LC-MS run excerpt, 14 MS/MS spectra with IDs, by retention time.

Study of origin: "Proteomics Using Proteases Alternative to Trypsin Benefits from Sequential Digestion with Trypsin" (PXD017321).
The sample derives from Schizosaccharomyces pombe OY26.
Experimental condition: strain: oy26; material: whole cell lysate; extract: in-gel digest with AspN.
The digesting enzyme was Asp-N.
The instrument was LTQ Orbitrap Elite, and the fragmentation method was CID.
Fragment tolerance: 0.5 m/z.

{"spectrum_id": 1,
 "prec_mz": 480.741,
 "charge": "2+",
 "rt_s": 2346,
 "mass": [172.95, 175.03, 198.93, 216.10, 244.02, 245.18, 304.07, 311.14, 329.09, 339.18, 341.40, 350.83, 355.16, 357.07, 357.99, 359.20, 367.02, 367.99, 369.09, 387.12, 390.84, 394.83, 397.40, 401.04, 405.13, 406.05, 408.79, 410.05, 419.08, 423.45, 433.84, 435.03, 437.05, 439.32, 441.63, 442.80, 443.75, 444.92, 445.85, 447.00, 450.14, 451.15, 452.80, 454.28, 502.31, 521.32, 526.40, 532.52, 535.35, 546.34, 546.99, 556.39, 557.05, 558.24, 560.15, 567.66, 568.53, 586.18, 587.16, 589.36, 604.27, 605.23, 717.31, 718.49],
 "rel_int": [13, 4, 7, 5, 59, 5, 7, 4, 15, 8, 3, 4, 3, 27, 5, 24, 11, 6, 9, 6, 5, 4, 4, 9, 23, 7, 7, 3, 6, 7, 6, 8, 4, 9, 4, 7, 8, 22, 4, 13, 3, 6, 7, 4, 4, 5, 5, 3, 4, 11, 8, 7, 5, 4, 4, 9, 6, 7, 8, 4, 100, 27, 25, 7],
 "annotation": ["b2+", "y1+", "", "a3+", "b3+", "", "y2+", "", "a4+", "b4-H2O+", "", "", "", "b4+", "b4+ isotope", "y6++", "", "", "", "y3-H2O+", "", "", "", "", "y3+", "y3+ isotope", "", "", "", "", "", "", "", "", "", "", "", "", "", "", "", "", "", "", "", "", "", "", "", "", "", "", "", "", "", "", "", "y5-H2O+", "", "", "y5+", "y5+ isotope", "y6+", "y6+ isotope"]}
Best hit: DGAIQATER
Confidence: 0.99
Next best: none
Calculated mass: 959.4672 Da | Backbone bonds with an ion: 6 of 8

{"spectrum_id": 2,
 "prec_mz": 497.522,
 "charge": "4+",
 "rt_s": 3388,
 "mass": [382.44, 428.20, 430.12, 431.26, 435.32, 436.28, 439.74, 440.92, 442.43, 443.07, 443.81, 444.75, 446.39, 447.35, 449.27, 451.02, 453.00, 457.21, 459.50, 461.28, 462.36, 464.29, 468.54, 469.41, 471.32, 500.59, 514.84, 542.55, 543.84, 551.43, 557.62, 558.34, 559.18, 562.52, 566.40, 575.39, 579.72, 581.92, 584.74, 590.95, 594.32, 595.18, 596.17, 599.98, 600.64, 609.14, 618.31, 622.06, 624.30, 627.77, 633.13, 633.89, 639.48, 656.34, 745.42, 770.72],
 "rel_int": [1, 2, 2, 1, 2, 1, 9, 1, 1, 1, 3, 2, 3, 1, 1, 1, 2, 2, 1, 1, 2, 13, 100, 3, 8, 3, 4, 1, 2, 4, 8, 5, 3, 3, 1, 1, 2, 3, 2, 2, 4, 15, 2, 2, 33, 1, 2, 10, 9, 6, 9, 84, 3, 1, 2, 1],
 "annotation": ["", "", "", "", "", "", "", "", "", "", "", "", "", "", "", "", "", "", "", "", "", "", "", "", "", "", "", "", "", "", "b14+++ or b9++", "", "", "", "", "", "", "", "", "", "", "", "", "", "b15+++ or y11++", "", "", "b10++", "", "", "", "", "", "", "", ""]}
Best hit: DVRREMVVEKGLKEEVA
Confidence: 0.99
Next best: none
Calculated mass: 1986.0568 Da | Backbone bonds with an ion: 1 of 16

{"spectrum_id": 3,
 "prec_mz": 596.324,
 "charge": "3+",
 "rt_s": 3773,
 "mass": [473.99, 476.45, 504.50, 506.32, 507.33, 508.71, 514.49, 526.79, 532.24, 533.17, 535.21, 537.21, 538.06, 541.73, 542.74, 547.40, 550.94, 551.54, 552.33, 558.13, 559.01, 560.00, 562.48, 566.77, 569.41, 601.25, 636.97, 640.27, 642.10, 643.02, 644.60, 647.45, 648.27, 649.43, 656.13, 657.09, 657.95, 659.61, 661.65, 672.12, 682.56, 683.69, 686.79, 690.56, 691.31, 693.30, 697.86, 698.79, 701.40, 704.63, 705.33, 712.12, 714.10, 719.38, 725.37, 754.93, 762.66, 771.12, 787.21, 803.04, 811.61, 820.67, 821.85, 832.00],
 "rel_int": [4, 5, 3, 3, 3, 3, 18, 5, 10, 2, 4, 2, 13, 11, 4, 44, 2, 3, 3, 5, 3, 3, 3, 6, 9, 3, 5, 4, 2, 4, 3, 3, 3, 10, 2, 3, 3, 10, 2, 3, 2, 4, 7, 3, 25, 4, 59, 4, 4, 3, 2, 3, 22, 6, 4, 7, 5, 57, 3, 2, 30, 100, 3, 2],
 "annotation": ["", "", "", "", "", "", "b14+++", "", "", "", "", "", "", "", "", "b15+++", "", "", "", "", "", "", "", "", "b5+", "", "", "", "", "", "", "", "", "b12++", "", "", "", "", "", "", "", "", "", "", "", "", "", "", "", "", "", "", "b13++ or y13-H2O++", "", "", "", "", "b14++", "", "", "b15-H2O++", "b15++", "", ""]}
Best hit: DVKIIKSGQLSQENVE
Confidence: 0.99
Next best: none
Calculated mass: 1785.9472 Da | Backbone bonds with an ion: 4 of 15

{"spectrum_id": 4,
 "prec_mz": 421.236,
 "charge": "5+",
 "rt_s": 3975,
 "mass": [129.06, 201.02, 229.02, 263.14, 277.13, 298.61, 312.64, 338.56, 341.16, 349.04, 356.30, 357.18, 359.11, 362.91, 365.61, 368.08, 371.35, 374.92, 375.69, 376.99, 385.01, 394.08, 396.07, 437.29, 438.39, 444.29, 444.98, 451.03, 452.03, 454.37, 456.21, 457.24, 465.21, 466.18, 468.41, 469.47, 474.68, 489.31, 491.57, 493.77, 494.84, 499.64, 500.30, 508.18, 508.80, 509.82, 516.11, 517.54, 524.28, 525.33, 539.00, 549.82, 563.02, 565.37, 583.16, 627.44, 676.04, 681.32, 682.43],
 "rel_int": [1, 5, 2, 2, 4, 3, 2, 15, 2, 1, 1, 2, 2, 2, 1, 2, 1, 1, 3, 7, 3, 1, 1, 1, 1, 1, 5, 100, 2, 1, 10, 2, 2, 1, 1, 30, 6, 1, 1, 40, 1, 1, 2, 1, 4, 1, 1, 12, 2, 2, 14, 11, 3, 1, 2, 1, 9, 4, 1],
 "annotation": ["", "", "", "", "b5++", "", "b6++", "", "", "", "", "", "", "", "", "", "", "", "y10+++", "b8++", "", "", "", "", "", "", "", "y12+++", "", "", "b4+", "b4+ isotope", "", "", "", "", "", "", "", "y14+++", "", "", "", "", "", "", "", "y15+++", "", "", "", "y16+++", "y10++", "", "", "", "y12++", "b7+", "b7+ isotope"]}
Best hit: DIKVPAGAPEGYRIGFRGKA
Confidence: 0.99
Next best: none
Calculated mass: 2101.1433 Da | Backbone bonds with an ion: 6 of 19

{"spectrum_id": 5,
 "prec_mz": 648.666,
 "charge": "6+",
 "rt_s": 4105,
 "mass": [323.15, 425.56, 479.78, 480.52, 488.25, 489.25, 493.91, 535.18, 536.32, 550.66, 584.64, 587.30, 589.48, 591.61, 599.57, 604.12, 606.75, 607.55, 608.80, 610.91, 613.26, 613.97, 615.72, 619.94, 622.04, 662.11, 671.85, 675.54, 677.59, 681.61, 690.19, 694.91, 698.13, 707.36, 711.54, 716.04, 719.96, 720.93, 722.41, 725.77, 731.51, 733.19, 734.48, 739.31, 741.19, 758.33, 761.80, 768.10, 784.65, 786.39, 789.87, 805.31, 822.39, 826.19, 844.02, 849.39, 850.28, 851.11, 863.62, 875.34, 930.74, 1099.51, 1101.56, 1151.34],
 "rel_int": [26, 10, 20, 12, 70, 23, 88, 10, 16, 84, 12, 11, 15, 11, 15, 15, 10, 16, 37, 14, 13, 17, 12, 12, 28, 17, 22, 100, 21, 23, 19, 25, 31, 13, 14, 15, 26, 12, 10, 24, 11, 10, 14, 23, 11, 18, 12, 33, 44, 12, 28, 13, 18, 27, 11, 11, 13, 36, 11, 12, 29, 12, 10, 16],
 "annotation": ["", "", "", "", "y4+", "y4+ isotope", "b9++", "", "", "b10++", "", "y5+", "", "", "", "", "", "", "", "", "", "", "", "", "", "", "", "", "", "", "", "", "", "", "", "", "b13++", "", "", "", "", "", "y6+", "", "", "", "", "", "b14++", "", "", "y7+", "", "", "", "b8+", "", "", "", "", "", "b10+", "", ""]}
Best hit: DAQHARVAHIPIEEKQEDSEKEGNIKEAFVPPKF
Confidence: 0.90
Next best: none
Calculated mass: 3885.9650 Da | Backbone bonds with an ion: 9 of 33

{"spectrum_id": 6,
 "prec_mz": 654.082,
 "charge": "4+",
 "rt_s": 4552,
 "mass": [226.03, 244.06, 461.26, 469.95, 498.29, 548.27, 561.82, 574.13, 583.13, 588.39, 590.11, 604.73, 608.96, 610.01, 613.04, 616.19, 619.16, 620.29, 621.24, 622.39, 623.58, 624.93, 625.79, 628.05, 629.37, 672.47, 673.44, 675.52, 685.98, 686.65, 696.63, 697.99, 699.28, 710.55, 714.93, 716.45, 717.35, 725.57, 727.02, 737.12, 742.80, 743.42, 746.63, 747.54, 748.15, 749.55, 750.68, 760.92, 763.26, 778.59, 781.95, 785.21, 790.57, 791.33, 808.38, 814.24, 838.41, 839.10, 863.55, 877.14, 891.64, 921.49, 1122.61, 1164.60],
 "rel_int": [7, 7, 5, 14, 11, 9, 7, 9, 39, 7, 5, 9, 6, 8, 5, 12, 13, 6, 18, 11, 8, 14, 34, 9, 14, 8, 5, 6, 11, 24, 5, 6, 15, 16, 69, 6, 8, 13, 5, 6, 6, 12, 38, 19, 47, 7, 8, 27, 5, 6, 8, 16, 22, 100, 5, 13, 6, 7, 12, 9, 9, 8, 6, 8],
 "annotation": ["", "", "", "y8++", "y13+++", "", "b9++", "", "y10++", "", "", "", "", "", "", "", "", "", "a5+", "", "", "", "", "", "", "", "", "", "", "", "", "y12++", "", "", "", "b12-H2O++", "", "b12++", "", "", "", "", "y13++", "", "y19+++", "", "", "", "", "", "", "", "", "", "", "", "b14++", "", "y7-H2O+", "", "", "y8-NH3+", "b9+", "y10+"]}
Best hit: DKEFERLGFPMVPEGSWRHAPK
Confidence: 0.90
Next best: none
Calculated mass: 2612.2958 Da | Backbone bonds with an ion: 5 of 21

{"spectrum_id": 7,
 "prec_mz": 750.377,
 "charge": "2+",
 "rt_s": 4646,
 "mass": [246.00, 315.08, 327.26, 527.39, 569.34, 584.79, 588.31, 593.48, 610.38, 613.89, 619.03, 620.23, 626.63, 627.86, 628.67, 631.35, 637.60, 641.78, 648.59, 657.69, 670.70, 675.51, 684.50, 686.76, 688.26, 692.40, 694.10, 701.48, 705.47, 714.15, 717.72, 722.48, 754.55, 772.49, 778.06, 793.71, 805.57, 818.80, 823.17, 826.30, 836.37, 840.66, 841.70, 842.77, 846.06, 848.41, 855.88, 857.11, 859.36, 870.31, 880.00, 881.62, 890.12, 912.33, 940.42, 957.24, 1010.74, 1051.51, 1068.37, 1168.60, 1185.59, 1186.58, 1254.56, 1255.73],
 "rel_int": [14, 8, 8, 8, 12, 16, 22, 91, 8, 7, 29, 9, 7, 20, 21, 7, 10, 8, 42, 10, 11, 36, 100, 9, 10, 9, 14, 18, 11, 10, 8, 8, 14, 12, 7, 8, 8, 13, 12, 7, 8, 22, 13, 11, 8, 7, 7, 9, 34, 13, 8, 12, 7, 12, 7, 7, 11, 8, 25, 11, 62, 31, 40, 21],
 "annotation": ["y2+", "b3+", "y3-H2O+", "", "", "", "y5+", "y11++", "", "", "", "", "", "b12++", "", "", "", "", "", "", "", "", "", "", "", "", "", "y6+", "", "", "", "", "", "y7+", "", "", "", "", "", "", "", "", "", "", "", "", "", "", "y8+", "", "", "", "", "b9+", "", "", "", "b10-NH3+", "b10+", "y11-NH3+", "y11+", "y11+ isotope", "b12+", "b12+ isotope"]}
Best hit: DAQPNDSALRSVLN
Confidence: 0.99
Next best: none
Calculated mass: 1498.7376 Da | Backbone bonds with an ion: 7 of 13

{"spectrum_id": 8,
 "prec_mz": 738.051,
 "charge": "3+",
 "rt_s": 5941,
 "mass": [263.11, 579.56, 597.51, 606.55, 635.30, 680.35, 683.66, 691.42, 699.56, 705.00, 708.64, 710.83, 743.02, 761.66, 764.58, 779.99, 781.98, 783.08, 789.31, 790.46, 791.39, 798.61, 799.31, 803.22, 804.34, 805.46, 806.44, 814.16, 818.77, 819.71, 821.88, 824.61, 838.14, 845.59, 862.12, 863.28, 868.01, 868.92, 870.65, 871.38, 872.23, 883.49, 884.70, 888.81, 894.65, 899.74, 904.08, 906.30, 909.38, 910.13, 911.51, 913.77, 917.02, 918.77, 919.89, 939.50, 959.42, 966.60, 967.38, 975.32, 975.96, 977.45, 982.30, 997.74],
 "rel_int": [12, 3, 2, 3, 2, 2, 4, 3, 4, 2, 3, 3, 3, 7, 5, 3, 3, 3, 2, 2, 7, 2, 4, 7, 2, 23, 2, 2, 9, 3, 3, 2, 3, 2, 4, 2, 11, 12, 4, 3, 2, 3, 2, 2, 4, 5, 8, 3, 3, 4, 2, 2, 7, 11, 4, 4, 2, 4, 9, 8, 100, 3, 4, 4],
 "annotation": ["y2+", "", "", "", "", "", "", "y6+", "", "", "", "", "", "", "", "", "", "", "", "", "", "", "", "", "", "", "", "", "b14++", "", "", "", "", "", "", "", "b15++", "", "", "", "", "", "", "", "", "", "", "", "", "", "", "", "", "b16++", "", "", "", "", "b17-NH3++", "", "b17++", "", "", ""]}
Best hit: DRLLVALGNDKYYNVTNPF
Confidence: 0.99
Next best: none
Calculated mass: 2211.1324 Da | Backbone bonds with an ion: 5 of 18

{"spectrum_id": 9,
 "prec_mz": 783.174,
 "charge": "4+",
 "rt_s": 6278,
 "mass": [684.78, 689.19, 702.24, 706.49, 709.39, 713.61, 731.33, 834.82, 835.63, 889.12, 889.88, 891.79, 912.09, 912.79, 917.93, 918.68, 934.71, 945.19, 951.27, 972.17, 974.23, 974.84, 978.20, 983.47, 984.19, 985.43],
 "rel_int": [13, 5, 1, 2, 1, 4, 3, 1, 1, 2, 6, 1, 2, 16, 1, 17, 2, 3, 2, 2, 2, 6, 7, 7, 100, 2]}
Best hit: DTLETASLAHRLALKLNTGVLHFYSPVY
Confidence: 0.90
Next best: none
Calculated mass: 3128.6659 Da | Backbone bonds with an ion: 0 of 27

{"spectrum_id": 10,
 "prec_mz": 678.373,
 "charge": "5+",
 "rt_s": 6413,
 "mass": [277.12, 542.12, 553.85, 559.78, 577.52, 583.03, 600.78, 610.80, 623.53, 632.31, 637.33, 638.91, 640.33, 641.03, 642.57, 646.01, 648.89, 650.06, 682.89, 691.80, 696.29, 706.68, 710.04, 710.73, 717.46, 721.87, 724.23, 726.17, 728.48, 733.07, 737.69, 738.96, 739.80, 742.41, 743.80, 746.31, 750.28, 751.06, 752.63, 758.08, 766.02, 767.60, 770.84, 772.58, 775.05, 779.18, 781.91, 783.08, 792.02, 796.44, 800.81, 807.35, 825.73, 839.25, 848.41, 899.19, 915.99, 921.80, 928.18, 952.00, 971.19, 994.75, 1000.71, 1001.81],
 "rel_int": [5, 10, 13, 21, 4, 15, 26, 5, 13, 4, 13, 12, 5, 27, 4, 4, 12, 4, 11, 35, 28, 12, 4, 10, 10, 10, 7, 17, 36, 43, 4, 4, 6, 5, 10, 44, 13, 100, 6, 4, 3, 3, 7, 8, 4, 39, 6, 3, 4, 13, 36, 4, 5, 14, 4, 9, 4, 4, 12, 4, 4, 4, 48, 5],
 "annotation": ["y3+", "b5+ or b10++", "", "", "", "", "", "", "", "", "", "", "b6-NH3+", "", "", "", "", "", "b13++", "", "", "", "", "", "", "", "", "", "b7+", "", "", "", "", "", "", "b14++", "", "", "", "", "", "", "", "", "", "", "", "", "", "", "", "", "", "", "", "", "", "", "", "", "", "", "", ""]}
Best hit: DQKAVDAKLLPAIKAIPNMKEYLAASFALSNG
Confidence: 0.90
Next best: none
Calculated mass: 3386.8272 Da | Backbone bonds with an ion: 4 of 31

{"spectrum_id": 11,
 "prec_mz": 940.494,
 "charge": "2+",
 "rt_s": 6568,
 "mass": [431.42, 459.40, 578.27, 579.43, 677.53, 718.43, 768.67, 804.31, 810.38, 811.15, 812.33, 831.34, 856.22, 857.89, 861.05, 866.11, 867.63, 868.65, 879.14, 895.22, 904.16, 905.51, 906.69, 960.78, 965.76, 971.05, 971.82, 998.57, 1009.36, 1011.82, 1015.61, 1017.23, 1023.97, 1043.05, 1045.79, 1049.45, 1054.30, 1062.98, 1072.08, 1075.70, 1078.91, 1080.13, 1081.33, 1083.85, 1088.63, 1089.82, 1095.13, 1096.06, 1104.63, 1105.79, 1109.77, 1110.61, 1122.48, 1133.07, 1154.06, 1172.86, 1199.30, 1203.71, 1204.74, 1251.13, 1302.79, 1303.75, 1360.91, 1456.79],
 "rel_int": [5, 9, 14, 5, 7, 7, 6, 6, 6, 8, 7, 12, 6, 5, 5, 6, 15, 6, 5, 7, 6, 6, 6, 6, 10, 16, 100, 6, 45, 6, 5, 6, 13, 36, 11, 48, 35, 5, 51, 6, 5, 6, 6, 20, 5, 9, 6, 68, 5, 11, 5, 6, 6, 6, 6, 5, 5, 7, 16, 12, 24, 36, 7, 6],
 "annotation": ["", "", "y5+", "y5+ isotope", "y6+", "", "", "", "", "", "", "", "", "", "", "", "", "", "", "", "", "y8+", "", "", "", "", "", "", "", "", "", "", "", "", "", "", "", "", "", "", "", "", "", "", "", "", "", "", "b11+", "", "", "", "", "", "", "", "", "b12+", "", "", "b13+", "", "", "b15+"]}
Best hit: DILGAASHPIEVVGPYIE
Confidence: 0.90
Next best: none
Calculated mass: 1878.9727 Da | Backbone bonds with an ion: 5 of 17

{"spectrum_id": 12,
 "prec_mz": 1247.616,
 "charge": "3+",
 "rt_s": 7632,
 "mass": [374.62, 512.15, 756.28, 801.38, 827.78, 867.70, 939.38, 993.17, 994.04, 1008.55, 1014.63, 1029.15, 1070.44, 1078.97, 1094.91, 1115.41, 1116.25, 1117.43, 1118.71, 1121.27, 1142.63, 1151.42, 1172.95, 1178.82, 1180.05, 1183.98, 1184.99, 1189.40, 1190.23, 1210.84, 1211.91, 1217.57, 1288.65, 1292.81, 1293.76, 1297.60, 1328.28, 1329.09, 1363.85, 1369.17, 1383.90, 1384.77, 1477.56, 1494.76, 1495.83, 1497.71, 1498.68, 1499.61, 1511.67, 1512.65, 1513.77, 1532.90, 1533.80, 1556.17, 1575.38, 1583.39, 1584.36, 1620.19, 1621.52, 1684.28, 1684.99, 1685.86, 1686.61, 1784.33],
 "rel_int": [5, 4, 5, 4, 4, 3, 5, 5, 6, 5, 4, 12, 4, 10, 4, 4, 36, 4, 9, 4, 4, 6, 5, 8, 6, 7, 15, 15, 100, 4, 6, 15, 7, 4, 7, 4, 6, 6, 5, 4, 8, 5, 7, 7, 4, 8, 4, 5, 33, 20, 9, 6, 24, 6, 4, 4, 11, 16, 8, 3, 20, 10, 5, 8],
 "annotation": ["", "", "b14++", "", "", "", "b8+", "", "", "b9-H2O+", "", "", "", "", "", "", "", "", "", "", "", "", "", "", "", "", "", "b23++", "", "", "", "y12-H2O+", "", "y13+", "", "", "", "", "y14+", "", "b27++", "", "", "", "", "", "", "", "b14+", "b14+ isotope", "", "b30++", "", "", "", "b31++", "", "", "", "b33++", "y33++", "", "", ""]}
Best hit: DVASKYC[+57.0215]DSGSNNIPSLVDGANIAGFLKVATAMQAVG
Confidence: 0.90
Next best: none
Calculated mass: 3739.8186 Da | Backbone bonds with an ion: 9 of 36

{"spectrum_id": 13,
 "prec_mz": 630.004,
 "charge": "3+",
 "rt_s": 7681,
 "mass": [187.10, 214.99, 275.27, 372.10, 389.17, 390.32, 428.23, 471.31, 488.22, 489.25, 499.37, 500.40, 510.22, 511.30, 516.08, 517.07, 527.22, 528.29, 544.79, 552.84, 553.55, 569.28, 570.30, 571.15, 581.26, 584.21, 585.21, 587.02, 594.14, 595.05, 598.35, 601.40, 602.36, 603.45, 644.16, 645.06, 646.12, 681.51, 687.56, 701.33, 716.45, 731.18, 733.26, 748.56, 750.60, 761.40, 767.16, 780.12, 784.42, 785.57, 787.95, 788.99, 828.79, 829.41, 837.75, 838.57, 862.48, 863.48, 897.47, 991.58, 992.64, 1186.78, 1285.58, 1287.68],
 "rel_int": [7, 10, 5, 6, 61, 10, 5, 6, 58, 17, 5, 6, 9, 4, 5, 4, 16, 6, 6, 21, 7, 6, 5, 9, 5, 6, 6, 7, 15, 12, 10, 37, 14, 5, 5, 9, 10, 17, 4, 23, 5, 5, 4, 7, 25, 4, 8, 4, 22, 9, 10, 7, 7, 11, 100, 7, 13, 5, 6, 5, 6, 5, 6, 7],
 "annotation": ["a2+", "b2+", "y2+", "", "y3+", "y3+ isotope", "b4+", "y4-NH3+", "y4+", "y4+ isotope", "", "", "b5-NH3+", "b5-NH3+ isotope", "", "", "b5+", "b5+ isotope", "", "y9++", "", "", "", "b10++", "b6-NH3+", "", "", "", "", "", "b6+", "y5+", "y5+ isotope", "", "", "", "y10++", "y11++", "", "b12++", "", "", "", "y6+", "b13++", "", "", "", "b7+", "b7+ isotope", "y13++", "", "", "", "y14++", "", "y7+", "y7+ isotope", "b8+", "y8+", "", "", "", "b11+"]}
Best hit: DVVNVAWLENFLVNQK
Confidence: 0.99
Next best: none
Calculated mass: 1886.9890 Da | Backbone bonds with an ion: 13 of 15

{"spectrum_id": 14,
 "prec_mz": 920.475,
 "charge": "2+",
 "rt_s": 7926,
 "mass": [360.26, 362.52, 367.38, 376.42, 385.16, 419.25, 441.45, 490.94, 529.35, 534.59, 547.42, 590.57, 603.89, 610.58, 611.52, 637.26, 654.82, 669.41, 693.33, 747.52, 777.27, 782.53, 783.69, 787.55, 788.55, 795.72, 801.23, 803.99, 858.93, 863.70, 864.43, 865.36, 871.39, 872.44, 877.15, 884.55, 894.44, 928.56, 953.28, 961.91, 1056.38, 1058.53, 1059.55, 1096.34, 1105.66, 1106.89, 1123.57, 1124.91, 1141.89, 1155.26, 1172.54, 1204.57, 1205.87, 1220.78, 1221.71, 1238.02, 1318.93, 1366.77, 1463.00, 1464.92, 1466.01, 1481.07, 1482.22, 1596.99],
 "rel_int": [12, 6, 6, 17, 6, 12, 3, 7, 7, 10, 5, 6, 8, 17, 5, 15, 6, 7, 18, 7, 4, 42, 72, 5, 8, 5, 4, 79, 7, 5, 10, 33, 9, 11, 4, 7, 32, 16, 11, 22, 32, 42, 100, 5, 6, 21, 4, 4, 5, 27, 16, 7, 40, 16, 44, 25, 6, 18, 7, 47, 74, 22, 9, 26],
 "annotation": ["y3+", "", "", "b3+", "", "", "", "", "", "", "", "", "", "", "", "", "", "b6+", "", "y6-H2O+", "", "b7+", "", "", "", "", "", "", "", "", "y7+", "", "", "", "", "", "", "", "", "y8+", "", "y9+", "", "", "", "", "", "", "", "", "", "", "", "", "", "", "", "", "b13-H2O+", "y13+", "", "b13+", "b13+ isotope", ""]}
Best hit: DFIPPVLPPVEIYDPE
Confidence: 0.90
Next best: none
Calculated mass: 1838.9342 Da | Backbone bonds with an ion: 6 of 15